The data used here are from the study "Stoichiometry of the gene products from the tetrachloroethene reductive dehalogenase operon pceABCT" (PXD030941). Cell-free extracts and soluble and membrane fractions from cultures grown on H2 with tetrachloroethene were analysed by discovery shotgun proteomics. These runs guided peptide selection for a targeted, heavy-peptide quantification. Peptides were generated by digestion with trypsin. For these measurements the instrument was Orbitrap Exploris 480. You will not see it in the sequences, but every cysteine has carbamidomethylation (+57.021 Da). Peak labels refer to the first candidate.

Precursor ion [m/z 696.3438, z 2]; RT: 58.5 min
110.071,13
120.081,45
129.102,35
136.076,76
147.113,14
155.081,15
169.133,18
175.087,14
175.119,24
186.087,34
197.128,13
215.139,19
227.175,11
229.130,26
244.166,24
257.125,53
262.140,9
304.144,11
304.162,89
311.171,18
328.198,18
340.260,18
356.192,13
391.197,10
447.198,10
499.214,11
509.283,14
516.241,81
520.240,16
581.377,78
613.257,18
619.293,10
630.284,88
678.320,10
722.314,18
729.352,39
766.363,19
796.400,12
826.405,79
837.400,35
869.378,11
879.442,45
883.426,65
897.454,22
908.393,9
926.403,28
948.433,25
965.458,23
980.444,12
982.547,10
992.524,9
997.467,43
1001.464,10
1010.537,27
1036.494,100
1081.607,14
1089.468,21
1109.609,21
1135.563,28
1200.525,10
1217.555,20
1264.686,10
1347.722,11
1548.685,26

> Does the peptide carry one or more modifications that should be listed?
Yes, modified as follows: deamidation on Q11.

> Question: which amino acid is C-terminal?
Lysine, i.e. K.

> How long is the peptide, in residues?
A total of 14 residues.

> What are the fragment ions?
147.113 = y1 +K, 262.140 = y2 +D, 619.293 = y5 +DQ(+0.98)I, 766.363 = y6 +F, 837.400 = y7 +A, 965.458 = y8 +Q, 1036.494 = y9 +A, 1135.563 = y10 +V, 186.087 = b3 +AGG, 257.125 = b4 +A, 356.192 = b5 +V, 129.102 = y1-H2O, 948.433 = y8-NH3, 229.130 = a4, 328.198 = a5, 120.081 = Imm-F

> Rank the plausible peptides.
AGGAVAQAFDQ(+0.98)IDK (95%)